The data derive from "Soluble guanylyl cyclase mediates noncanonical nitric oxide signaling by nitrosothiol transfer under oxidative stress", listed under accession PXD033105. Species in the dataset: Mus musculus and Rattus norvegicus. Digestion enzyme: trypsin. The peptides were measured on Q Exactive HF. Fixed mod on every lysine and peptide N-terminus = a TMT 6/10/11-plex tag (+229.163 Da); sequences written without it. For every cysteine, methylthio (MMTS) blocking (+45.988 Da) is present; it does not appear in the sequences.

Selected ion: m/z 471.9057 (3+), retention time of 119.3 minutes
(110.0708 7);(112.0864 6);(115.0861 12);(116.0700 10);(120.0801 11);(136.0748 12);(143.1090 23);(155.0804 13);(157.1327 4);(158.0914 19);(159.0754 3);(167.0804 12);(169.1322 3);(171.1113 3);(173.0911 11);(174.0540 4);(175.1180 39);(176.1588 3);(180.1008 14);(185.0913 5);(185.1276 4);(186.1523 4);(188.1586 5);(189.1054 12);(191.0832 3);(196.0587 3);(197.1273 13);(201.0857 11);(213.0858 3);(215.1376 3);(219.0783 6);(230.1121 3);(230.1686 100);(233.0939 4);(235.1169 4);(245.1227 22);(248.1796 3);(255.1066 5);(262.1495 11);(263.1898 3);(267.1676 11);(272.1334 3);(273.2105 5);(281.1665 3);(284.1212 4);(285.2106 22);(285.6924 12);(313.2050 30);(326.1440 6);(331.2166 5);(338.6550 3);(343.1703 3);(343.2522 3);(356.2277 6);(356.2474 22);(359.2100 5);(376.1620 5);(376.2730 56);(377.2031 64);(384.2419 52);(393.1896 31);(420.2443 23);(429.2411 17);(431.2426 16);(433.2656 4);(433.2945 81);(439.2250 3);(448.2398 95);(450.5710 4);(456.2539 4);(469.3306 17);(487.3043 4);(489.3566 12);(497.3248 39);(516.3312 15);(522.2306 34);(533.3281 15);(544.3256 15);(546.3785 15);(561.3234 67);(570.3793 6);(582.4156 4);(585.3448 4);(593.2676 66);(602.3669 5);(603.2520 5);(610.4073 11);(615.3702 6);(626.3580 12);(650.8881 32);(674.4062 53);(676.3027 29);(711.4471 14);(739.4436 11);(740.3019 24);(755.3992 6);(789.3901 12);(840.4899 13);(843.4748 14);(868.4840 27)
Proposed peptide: M[+15.9949]ALLM[+15.9949]AEMSR - firm
Modifications: oxidation on M1 and oxidation on M5 | Elemental formula: C55[13C]4H105N14[15N]O18S3 | Matched intensity: 51% | Bonds covered: 9 of 9 | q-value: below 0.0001
Peaks accounted for:
- 112.0864: imm R-NH3
- 158.0914: y1-NH3
- 175.1180: y1
- 230.1686: intact tag
- 245.1227: y2-NH3
- 262.1495: y2
- 376.1620: y3-NH3
- 377.2031: b1
- 384.2419: b2-CH4SO
- 393.1896: y3
- 420.2443: a2
- 448.2398: b2
- 450.5710: precursor-CH4SO 3+
- 497.3248: b3-CH4SO
- 522.2306: y4
- 533.3281: a3
- 561.3234: b3
- 593.2676: y5
- 610.4073: b4-CH4SO
- 674.4062: b4
- 676.3027: y6-CH4SO
- 740.3019: y6
- 789.3901: y7-CH4SO